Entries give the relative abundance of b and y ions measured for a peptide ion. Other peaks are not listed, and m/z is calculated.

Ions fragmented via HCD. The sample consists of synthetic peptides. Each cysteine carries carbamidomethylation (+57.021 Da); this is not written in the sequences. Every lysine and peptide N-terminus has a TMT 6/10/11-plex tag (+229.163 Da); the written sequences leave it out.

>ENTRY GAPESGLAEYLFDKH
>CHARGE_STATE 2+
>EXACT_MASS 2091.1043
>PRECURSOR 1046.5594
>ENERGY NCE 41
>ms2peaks
156.077:19.0 <y1>
287.192:93.0 <b1>
358.229:100.0 <b2>
455.282:7.0 <b3>
513.335:97.0 <y2>
584.324:30.0 <b4>
628.362:16.0 <y3>
671.356:17.0 <b5>
728.378:36.0 <b6>
775.430:19.0 <y4>
841.462:28.0 <b7>
888.514:9.0 <y5>
912.499:24.0 <b8>
1041.541:35.0 <b9>
1051.577:8.0 <y6>
1180.620:4.0 <y7>
1204.605:13.0 <b10>
1251.657:4.0 <y8>
1317.689:7.0 <b11>
1579.784:6.0 <b13>

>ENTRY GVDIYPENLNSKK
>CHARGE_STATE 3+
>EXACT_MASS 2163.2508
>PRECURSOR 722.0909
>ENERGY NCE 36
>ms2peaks
287.192:14.0 <b1>
367.270:2.0 <y2²⁺>
376.276:23.0 <y1>
386.260:14.0 <b2>
410.786:7.0 <y3²⁺>
467.808:12.0 <y4²⁺>
501.287:100.0 <b3>
524.350:6.0 <y5²⁺>
581.371:13.0 <y6²⁺>
614.371:46.0 <b4>
645.893:2.0 <y7²⁺>
694.419:31.0 <y8²⁺>
733.534:5.0 <y2>
775.951:8.0 <y9²⁺>
777.434:54.0 <b5>
820.566:11.0 <y3>
832.493:5.0 <y10²⁺>
874.487:2.0 <b6>
890.006:4.0 <y11²⁺>
894.998:2.0 <b12²⁺>
934.609:14.0 <y4>
1003.530:12.0 <b7>
1047.693:4.0 <y5>
1117.573:6.0 <b8>
1161.736:4.0 <y6>
1290.778:3.0 <y7>
1387.831:15.0 <y8>
1550.894:2.0 <y9>
1779.005:2.0 <y11>

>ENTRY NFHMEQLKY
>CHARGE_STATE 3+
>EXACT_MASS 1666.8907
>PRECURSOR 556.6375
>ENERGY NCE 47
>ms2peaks
314.674:19.0 <b3²⁺>
344.213:88.0 <b1>
380.194:2.0 <b4²⁺>
444.715:3.0 <b5²⁺>
491.282:100.0 <b2>
508.745:1.0 <b6²⁺>
539.339:18.0 <y2>
628.340:28.0 <b3>
652.423:7.0 <y3>
759.381:3.0 <b4>
780.482:2.0 <y4>
888.424:2.0 <b5>
909.524:2.0 <y5>

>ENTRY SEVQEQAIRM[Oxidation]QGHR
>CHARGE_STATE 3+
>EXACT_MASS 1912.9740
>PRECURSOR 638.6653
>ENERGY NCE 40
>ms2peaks
175.119:100.0 <y1>
312.178:9.0 <y2>
317.202:8.0 <b1>
369.199:14.0 <y3>
446.245:47.0 <b2>
497.258:14.0 <y4>
545.313:54.0 <b3>
635.851:9.0 <b9²⁺>
673.372:49.0 <b4>
773.398:3.0 <b11²⁺>
800.394:2.0 <y6>
801.909:3.0 <b12²⁺>
802.414:46.0 <b5>
870.438:2.0 <b13²⁺>
930.473:16.0 <b6>
1001.510:20.0 <b7>
1114.594:10.0 <b8>

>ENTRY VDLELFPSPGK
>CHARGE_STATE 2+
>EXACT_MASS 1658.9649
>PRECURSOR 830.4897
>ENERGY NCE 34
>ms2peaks
329.239:18.0 <b1>
376.276:11.0 <y1>
433.297:2.0 <y2>
444.266:49.0 <b2>
530.350:60.0 <y3>
557.350:15.0 <b3>
617.382:12.0 <y4>
686.392:54.0 <b4>
714.435:100.0 <y5>
799.476:53.0 <b5>
861.503:25.0 <y6>
946.545:36.0 <b6>
974.587:10.0 <y7>
1043.597:2.0 <b7>
1103.630:4.0 <y8>
1130.630:5.0 <b8>
1216.714:5.0 <y9>
1331.741:3.0 <y10>

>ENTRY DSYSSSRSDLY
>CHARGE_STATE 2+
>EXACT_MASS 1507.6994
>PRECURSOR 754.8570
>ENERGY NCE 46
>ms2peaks
182.081:13.0 <y1>
295.165:6.0 <y2>
345.197:98.0 <b1>
432.229:100.0 <b2>
506.749:8.0 <b7²⁺>
550.265:3.0 <b8²⁺>
595.292:88.0 <b3>
607.778:19.0 <b9²⁺>
653.325:10.0 <y5>
664.320:40.0 <b10²⁺>
682.325:76.0 <b4>
740.357:6.0 <y6>
769.357:37.0 <b5>
827.389:9.0 <y7>
856.389:14.0 <b6>
914.421:15.0 <y8>
1077.485:5.0 <y9>
1164.517:23.0 <y10>

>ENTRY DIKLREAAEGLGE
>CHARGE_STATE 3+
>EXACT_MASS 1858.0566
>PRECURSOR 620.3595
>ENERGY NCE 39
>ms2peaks
148.060:79.0 <y1>
205.082:100.0 <y2>
318.166:3.0 <y3>
345.197:39.0 <b1>
375.187:1.0 <y4>
408.273:13.0 <b3²⁺>
458.281:6.0 <b2>
464.815:11.0 <b4²⁺>
542.866:7.0 <b5²⁺>
607.387:8.0 <b6²⁺>
642.906:11.0 <b7²⁺>
678.424:14.0 <b8²⁺>
701.399:1.0 <y11²⁺>
742.945:53.0 <b9²⁺>
771.456:95.0 <b10²⁺>
827.998:8.0 <b11²⁺>
856.509:6.0 <b12²⁺>
931.448:2.0 <y9>
1044.532:1.0 <y10>
1541.905:1.0 <b10>

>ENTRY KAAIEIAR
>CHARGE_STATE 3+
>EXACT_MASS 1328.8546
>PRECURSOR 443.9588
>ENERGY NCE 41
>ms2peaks
175.119:100.0 <y1>
246.156:9.0 <y2>
294.218:8.0 <b1²⁺>
329.736:22.0 <b2²⁺>
359.240:19.0 <y3>
365.255:61.0 <b3²⁺>
372.224:2.0 <y7²⁺>
421.797:36.0 <b4²⁺>
486.318:73.0 <b5²⁺>
488.283:10.0 <y4>
542.860:4.0 <b6²⁺>
578.379:3.0 <b7²⁺>
601.367:8.0 <y5>
658.465:2.0 <b2>
672.404:10.0 <y6>
729.502:3.0 <b3>
743.441:19.0 <y7>
842.586:4.0 <b4>
971.629:6.0 <b5>

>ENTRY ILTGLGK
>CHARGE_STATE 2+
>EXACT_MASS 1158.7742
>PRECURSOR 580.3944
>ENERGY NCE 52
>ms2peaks
343.254:100.0 <b1>
376.276:28.0 <y1>
433.297:41.0 <y2>
456.338:34.0 <b2>
546.381:9.0 <y3>
557.386:17.0 <b3>
603.403:19.0 <y4>
614.407:19.0 <b4>
704.450:13.0 <y5>
727.492:3.0 <b5>
817.534:6.0 <y6>

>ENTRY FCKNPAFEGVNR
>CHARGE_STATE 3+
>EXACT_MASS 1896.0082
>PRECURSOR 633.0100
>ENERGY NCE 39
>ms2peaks
175.119:66.0 <y1>
289.162:7.0 <y2>
377.239:18.0 <b1>
445.252:72.0 <y4>
447.767:19.0 <b3²⁺>
504.789:100.0 <b4²⁺>
537.269:13.0 <b2>
553.315:21.0 <b5²⁺>
574.294:13.0 <y5>
588.834:69.0 <b6²⁺>
662.368:29.0 <b7²⁺>
680.880:8.0 <y10²⁺>
721.363:29.0 <y6>
726.889:27.0 <b8²⁺>
755.400:41.0 <b9²⁺>
760.896:20.0 <y11²⁺>
792.400:16.0 <y7>
804.934:4.0 <b10²⁺>
861.956:20.0 <b11²⁺>
889.453:48.0 <y8>
1003.496:12.0 <y9>
1008.570:7.0 <b4>

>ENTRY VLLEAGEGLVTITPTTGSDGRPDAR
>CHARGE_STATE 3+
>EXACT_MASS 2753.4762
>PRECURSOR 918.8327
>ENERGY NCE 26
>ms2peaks
175.119:4.0 <y1>
246.156:100.0 <y2>
329.239:11.0 <b1>
336.183:62.0 <y6²⁺>
442.323:6.0 <b2>
458.236:5.0 <y4>
465.723:1.0 <y9²⁺>
516.247:1.0 <y10²⁺>
555.407:6.0 <b3>
615.297:7.0 <y12²⁺>
665.821:4.0 <y13²⁺>
671.358:3.0 <y6>
684.449:7.0 <b4>
722.363:2.0 <y14²⁺>
755.486:5.0 <b5>
772.887:4.0 <y15²⁺>
812.508:2.0 <b6>
822.421:2.0 <y16²⁺>
907.474:10.0 <y18²⁺>
941.551:5.0 <b7>
971.995:1.0 <y19²⁺>
998.572:5.0 <b8>
1000.506:4.0 <y20²⁺>
1036.024:7.0 <y21²⁺>
1100.546:4.0 <y22²⁺>
1111.656:3.0 <b9>
1149.131:4.0 <b21²⁺>
1157.088:4.0 <y23²⁺>
1210.724:4.0 <b10>
1213.630:8.0 <y24²⁺>
1229.587:5.0 <y12>
1255.171:57.0 <b23²⁺>
1290.690:2.0 <b24²⁺>
1330.635:2.0 <y13>
1525.904:2.0 <b13>

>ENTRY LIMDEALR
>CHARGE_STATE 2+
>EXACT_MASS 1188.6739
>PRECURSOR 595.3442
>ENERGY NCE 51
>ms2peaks
175.119:100.0 <y1>
288.203:7.0 <y2>
343.254:67.0 <b1>
359.240:20.0 <y3>
456.338:44.0 <b2>
488.283:30.0 <y4>
587.379:13.0 <b3>
603.310:3.0 <y5>
702.406:66.0 <b4>
734.350:3.0 <y6>
831.448:11.0 <b5>
847.434:3.0 <y7>
902.485:1.0 <b6>